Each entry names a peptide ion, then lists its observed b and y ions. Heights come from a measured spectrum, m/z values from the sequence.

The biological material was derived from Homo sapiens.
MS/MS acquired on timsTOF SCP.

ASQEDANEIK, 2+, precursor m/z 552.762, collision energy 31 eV
(260.197) 100 y2
(287.135) 77 b3
(389.239) 78 y3
(416.178) 78 b4
(503.282) 97 y4
(531.205) 49 b5
(574.320) 81 y5
(602.242) 66 b6
(689.346) 77 y6
(818.389) 43 y7
(845.327) 68 b8
(946.448) 73 y8
(958.411) 8 b9
(1033.480) 60 y9

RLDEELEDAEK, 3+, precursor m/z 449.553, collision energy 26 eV
(270.192) 54 b2
(276.155) 45 y2
(347.193) 49 y3
(352.677) 60 y6++
(385.219) 100 b3
(443.219) 23 b7++
(462.219) 86 y4
(514.262) 33 b4
(591.262) 53 y5
(643.305) 61 b5
(704.346) 48 y6
(756.389) 27 b6
(833.389) 23 y7
(885.431) 17 b7

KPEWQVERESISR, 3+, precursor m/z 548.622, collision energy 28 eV
(355.198) 41 b3
(552.294) 84 y9++
(645.333) 91 y10++
(709.855) 100 y11++
(758.381) 98 y12++
(768.404) 10 b6

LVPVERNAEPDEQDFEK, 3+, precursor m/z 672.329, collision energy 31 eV
(423.224) 54 y3
(504.219) 100 y8++
(538.251) 59 y4
(795.352) 40 y6
(803.853) 43 y13++
(853.387) 50 y14++
(901.913) 70 y15++
(910.379) 29 y7
(1007.432) 5 y8
(1207.511) 34 y10

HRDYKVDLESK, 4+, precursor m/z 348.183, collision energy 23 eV
(286.632) 58 b4++
(294.167) 65 b2
(350.680) 63 b5++
(363.187) 46 y3
(400.214) 100 b6++
(409.194) 37 b3
(457.728) 89 b7++
(476.271) 38 y4
(514.270) 70 b8++
(572.258) 45 b4
(591.298) 50 y5
(700.353) 46 b5